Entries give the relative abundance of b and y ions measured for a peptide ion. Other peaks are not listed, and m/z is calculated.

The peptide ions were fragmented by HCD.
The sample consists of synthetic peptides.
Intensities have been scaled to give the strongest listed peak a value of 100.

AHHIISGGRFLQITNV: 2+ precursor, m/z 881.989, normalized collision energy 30
209.103 [60] (b2)
232.129 [8] (y2)
333.177 [8] (y3)
346.162 [95] (b3)
459.246 [35] (b4)
572.330 [17] (b5)
574.320 [3] (y5)
595.333 [12] (b11^2)
659.362 [43] (b6)
715.904 [17] (b13^2)
766.428 [9] (b14^2)
777.941 [36] (y14^2)
823.450 [10] (b15^2)
846.471 [8] (y15^2)
1047.595 [5] (y9)
1076.575 [3] (b10)
1104.616 [22] (y10)
1189.659 [8] (b11)
1191.648 [54] (y11)
1304.732 [100] (y12)
1317.717 [8] (b12)
1417.816 [56] (y13)
1430.802 [5] (b13)
1554.875 [21] (y14)

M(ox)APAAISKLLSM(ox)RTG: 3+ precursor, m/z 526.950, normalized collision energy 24
219.080 [27] (b2)
450.255 [1] (b9^2)
461.263 [2] (y8^2)
504.779 [1] (y9^2)
561.321 [4] (y10^2)
567.255 [4] (y5)
596.840 [6] (y11^2)
632.358 [4] (y12^2)
680.340 [3] (y6)
680.884 [100] (y13^2)
716.403 [5] (y14^2)
793.424 [1] (y7)

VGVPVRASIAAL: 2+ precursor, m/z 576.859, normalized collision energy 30
132.102 [71] (y1)
203.139 [98] (y2)
256.166 [15] (b3)
274.176 [12] (y3)
353.218 [2] (b4)
383.732 [13] (b8^2)
440.274 [12] (b9^2)
449.279 [6] (y9^2)
475.793 [21] (b10^2)
511.311 [4] (b11^2)
527.324 [4] (y11^2)
608.388 [4] (b6)
679.425 [4] (b7)
701.430 [6] (y7)
766.457 [23] (b8)
879.541 [48] (b9)
897.552 [19] (y9)
950.578 [100] (b10)
1021.615 [54] (b11)
1053.641 [12] (y11)

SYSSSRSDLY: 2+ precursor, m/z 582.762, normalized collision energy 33
182.081 [16] (y1)
251.103 [15] (b2)
295.165 [2] (y2)
338.135 [2] (b3)
653.325 [2] (y5)
668.300 [1] (b6)
740.357 [9] (y6)
827.389 [20] (y7)
870.359 [31] (b8)
914.421 [100] (y8)
983.443 [11] (b9)
1077.485 [1] (y9)

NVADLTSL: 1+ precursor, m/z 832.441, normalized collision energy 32
214.119 [99] (b2)
219.134 [13] (y2)
285.156 [28] (b3)
320.182 [12] (y3)
400.183 [100] (b4)
513.267 [18] (b5)
614.314 [16] (b6)

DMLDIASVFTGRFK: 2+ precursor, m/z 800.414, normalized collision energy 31
147.113 [7] (y1)
247.075 [58] (b2)
294.181 [2] (y2)
360.159 [26] (b3)
475.186 [75] (b4)
506.782 [2] (y9^2)
507.304 [12] (y4)
563.324 [12] (y10^2)
588.270 [18] (b5)
608.352 [17] (y5)
620.838 [13] (y11^2)
659.307 [9] (b6)
677.380 [14] (y12^2)
742.900 [12] (y13^2)
746.339 [3] (b7)
755.420 [55] (y6)
854.488 [24] (y7)
941.520 [75] (y8)
1012.557 [100] (y9)
1125.641 [23] (y10)
1240.668 [34] (y11)
1353.753 [7] (y12)

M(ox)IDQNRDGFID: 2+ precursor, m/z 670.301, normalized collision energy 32
134.045 [11] (y1)
247.129 [42] (y2)
261.127 [31] (b2)
376.154 [16] (b3)
473.706 [29] (b8^2)
547.240 [13] (b9^2)
722.347 [13] (y6)
774.356 [8] (b6)
836.390 [20] (y7)
889.383 [7] (b7)
946.405 [48] (b8)
964.448 [33] (y8)
1079.475 [100] (y9)
1093.473 [91] (b9)
1192.559 [8] (y10)

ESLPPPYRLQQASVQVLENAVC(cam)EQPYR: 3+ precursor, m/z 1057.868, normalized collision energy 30
175.119 [22] (y1)
217.082 [14] (b2)
330.166 [7] (b3)
338.182 [6] (y2)
427.219 [2] (b4)
435.235 [100] (y3)
476.221 [2] (y7^2)
527.290 [8] (b9^2)
563.294 [38] (y4)
655.349 [6] (b11^2)
690.867 [6] (b12^2)
692.336 [23] (y5)
734.383 [10] (b13^2)
783.917 [4] (b14^2)
847.947 [21] (b15^2)
852.367 [89] (y6)
897.481 [20] (b16^2)
940.489 [6] (b8)
951.435 [68] (y7)
954.023 [5] (b17^2)
1018.544 [2] (b18^2)
1022.472 [36] (y8)
1053.573 [6] (b9)
1075.566 [2] (b19^2)
1111.084 [11] (b20^2)
1136.515 [57] (y9)
1181.631 [9] (b10)
1265.558 [60] (y10)
1309.690 [6] (b11)
1324.666 [8] (y22^2)
1373.193 [20] (y23^2)
1378.642 [51] (y11)
1421.719 [29] (y24^2)
1467.759 [6] (b13)
1477.710 [15] (y12)
1566.828 [10] (b14)
1605.769 [11] (y13)
1694.886 [2] (b15)

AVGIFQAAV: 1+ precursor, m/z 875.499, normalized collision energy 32
171.113 [34] (b2)
189.123 [25] (y2)
228.134 [100] (b3)
260.160 [15] (y3)
341.218 [84] (b4)
388.219 [28] (y4)
488.287 [30] (b5)
616.345 [23] (b6)
687.382 [49] (b7)
758.420 [16] (b8)

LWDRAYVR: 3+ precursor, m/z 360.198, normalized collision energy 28
175.119 [6] (y1)
332.698 [12] (y5^2)
390.212 [28] (y6^2)
437.251 [1] (y3)
483.251 [100] (y7^2)
508.288 [3] (y4)

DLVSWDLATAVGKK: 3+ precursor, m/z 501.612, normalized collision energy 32
147.113 [14] (y1)
229.118 [100] (b2)
275.208 [5] (y2)
302.195 [3] (y6^2)
328.187 [12] (b3)
332.229 [26] (y3)
337.713 [1] (y7^2)
394.255 [2] (y8^2)
431.298 [18] (y4)
451.769 [6] (y9^2)
502.335 [27] (y5)
544.809 [33] (y10^2)
588.325 [66] (y11^2)
601.298 [3] (b5)
603.382 [46] (y6)
637.859 [35] (y12^2)
674.420 [69] (y7)
716.325 [2] (b6)
787.504 [42] (y8)
902.531 [80] (y9)
1088.610 [14] (y10)
1175.642 [8] (y11)

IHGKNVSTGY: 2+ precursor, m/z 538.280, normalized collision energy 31
182.081 [16] (y1)
239.103 [23] (y2)
251.150 [48] (b2)
308.172 [3] (b3)
325.193 [2] (b6^2)
340.150 [11] (y3)
368.709 [1] (b7^2)
419.233 [4] (b8^2)
427.182 [3] (y4)
447.743 [5] (b9^2)
481.738 [100] (y9^2)
526.251 [1] (y5)
550.310 [2] (b5)
640.294 [1] (y6)
649.378 [10] (b6)
736.410 [8] (b7)
768.389 [2] (y7)
825.410 [51] (y8)
837.458 [5] (b8)
894.479 [4] (b9)
962.469 [5] (y9)